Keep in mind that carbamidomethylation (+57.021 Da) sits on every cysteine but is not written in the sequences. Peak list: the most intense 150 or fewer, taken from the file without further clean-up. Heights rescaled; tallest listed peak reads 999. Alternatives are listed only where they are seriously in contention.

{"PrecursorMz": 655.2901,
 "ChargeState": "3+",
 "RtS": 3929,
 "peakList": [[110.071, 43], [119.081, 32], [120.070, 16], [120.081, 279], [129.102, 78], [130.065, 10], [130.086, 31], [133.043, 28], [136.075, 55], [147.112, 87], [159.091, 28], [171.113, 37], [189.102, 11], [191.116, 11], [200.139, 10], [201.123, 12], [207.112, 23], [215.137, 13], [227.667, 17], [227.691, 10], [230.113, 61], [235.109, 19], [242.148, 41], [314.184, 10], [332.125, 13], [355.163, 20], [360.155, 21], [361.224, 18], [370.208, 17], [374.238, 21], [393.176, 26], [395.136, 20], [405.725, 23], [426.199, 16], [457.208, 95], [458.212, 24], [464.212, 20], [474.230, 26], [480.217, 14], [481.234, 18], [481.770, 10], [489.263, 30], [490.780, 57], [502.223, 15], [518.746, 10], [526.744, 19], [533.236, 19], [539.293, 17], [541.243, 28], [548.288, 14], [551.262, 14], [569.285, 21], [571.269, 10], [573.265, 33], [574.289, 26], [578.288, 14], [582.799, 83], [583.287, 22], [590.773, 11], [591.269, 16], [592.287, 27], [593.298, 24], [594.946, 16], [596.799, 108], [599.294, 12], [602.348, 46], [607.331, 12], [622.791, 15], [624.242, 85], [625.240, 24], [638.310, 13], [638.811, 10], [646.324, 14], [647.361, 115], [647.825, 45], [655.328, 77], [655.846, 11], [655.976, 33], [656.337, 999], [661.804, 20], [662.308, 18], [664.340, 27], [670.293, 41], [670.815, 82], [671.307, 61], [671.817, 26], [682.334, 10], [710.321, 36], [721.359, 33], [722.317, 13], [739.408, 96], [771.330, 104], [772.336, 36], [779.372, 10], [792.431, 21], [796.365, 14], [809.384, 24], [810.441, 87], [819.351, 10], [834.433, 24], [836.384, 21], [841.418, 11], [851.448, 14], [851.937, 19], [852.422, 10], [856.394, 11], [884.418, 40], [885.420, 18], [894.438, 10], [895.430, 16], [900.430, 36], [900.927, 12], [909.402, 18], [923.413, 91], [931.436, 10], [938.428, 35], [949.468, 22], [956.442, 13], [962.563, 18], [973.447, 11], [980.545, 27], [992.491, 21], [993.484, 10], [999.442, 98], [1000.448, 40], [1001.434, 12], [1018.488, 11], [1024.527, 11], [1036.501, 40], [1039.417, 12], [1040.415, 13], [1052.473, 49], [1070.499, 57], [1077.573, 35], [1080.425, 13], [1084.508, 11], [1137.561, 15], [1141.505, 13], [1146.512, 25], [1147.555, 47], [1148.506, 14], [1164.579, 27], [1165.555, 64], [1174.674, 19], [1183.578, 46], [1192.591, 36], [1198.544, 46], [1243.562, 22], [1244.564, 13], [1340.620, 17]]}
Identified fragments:
- 120.081: immonium F
- 129.102: y1-H2O
- 130.086: y1-NH3
- 133.043: immonium C(cam)
- 136.075: immonium Y
- 147.112: y1
- 230.113: b2
- 360.155: int. PFD
- 393.176: b3
- 395.136: int. YAC
- 457.208: int. PPFD
- 458.212: int. PPFD M+1
- 464.212: b4
- 541.243: y4
- 574.289: int. PFDLT
- 624.242: b5
- 625.240: b5 M+1
- 661.804: y11-H2O²⁺
- 662.308: y11-H2O²⁺ M+1
- 670.815: y11²⁺
- 771.330: y6
- 772.336: y6 M+1
- 884.418: y7
- 885.420: y7 M+1
- 999.442: y8
- 1000.448: y8 M+1
- 1146.512: y9
- 1243.562: y10
- 1244.564: y10 M+1
- 1340.620: y11
Interpretation: TQYACPPFDLTECSFK
Estimated probability: 99%
Modified residues: only the fixed ones | Calculated mass: 1962.8492 Da | Error: -0.4 ppm | Backbone bonds with an ion: 11 of 15 | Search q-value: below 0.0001 | Species: Homo sapiens | Measured neutral mass: 1962.848 Da | Residues the ladder does not order: T1-Q2, T11-E12, C13-F15

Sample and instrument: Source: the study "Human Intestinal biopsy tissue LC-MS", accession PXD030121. Sample origin: Homo sapiens. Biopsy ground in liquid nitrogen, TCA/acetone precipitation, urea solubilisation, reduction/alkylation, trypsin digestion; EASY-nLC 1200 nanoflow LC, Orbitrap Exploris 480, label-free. Sample details: material: colon biopsy tissue; clinical group: severe ulcerative colitis; treatment: none (no infliximab history). Digested with trypsin. Instrument and fragmentation method: Orbitrap Exploris 480, HCD.